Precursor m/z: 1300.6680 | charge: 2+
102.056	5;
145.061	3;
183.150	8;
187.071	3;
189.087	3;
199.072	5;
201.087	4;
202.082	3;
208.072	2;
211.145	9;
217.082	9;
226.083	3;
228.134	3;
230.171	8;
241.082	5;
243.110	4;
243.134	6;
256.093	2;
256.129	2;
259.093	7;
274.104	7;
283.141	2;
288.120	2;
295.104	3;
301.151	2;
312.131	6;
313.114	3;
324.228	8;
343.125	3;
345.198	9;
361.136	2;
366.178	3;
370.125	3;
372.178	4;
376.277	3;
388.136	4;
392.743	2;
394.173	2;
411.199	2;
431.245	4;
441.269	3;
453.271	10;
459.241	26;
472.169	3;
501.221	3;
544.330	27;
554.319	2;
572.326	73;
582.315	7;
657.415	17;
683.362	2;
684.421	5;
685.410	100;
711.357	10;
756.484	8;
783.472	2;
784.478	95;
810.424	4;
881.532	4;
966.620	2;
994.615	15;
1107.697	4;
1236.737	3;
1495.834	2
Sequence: [TMT6plex]-DNLIVPILEEEVQNSVSGESEA [highly likely]
Modified residues: a TMT 6/10/11-plex tag on the N-terminus | Chemical formula: C108[13C]4H183N26[15N]O43 | Monoisotopic mass: 2599.3068 Da | Mass error: +5.6 ppm | Explained intensity: 91% | Protein: MOB-like protein phocein (Mob4, Q6PEB6) | Organism: Mus musculus | Neutral mass: 2599.321 Da
Assignments:
102.056	5 E immonium;
145.061	3 int. SG;
183.150	8 int. PI-CO;
187.071	3 int. GE;
189.087	3 int. ES-CO;
199.072	5 int. ES-H2O;
201.087	4 y2-H2O;
202.082	3 int. NS;
208.072	2 none;
211.145	9 int. PI;
217.082	9 int. ES;
226.083	3 none;
228.134	3 int. NL;
230.171	8 intact tag;
241.082	5 int. EE-H2O;
243.110	4 int. QN;
243.134	6 int. LE;
256.093	2 int. SGE-H2O;
256.129	2 none;
259.093	7 int. EE;
274.104	7 int. SGE;
283.141	2 int. NSV-H2O;
288.120	2 y3-H2O;
295.104	3 none;
301.151	2 int. NSV;
312.131	6 none;
313.114	3 none;
324.228	8 int. PIL;
343.125	3 none;
345.198	9 b1;
361.136	2 int. SGES;
366.178	3 none;
370.125	3 int. EEE-H2O;
372.178	4 int. LEE;
376.277	3 none;
388.136	4 int. EEE;
392.743	2 none;
394.173	2 none;
411.199	2 none;
431.245	4 a2;
441.269	3 none;
453.271	10 int. PILE;
459.241	26 b2;
472.169	3 none;
501.221	3 int. LEEE;
544.330	27 a3;
554.319	2 b3-H2O;
572.326	73 b3;
582.315	7 int. PILEE;
657.415	17 a4;
683.362	2 none;
684.421	5 none;
685.410	100 b4;
711.357	10 int. PILEEE;
756.484	8 a5;
783.472	2 none;
784.478	95 b5;
810.424	4 none;
881.532	4 b6;
966.620	2 a7;
994.615	15 b7;
1107.697	4 b8;
1236.737	3 b9;
1495.834	2 none

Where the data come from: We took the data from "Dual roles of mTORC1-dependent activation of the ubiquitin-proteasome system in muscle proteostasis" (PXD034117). Source species: Mus musculus. Sample conditions: material: skeletal muscle. Enzyme: trypsin. Instrument: Q Exactive HF.